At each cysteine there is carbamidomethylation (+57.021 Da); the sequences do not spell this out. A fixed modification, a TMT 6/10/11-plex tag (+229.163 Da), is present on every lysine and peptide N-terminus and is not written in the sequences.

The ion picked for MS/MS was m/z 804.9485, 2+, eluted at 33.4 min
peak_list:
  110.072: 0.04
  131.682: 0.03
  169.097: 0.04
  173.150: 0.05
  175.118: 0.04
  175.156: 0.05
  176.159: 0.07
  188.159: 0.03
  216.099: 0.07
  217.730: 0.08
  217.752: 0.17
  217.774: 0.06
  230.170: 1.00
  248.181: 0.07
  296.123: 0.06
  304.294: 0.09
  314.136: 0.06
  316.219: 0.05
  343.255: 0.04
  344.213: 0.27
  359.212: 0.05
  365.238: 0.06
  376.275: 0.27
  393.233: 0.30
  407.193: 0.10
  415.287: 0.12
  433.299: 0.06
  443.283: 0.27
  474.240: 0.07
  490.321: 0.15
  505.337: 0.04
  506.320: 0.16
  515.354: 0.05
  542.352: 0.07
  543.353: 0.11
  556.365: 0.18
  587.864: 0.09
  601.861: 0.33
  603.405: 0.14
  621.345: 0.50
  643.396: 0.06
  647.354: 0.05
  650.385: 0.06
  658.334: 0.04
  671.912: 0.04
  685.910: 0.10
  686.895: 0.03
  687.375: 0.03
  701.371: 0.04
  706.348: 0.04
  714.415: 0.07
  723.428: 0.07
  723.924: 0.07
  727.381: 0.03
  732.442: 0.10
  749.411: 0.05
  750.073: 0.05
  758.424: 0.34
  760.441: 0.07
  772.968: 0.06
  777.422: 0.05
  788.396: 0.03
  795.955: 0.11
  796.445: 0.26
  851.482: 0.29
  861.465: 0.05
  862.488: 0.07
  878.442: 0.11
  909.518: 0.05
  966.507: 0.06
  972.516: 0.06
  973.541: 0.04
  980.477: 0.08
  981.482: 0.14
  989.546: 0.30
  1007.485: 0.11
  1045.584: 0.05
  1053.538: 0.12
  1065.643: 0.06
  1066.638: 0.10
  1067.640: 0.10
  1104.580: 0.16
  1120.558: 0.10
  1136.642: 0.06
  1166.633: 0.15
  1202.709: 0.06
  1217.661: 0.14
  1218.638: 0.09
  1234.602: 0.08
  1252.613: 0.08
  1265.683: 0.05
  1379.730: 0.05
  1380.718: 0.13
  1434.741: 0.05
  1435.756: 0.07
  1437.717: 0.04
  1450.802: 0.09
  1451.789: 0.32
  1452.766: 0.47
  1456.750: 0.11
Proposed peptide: NVLSDSKPAGY
ID confidence: 90%
Elemental formula: C66[13C]8H119N15[15N]2O22
Theoretical neutral mass: 1607.8925 Da
Error: -6.2 ppm
Explained intensity: 36%
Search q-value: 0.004
Source protein: Coronin-1B (Coro1b, O89046)
Residues: 410-420
Species: Rattus norvegicus
Residues whose order the peaks leave open: S6-K7
Ion assignments:
230.170 → whole tag
316.219 → a1
344.213 → b1
407.193 → y4
415.287 → a2
443.283 → b2
542.352 → int. SKP
556.365 → b3
601.861 → b7(2+)
643.396 → b4
647.354 → int. SDSK
650.385 → b8(2+)
685.910 → b9(2+)
714.415 → b10(2+)
758.424 → b5
795.955 → parent-18(2+)
796.445 → parent-17(2+)
851.482 → y6
966.507 → y7
1053.538 → y8
1166.633 → y9
1202.709 → b7
1265.683 → y10

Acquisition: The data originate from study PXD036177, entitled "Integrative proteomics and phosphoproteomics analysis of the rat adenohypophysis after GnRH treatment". Sample source (organism): Rattus norvegicus. Sample details: material: adenohypophysis; multiplexed conditions: negative control and GnRH (gonadorelin) treated. Digest: trypsin. The spectra come from Q Exactive HF, and fragmentation was by HCD.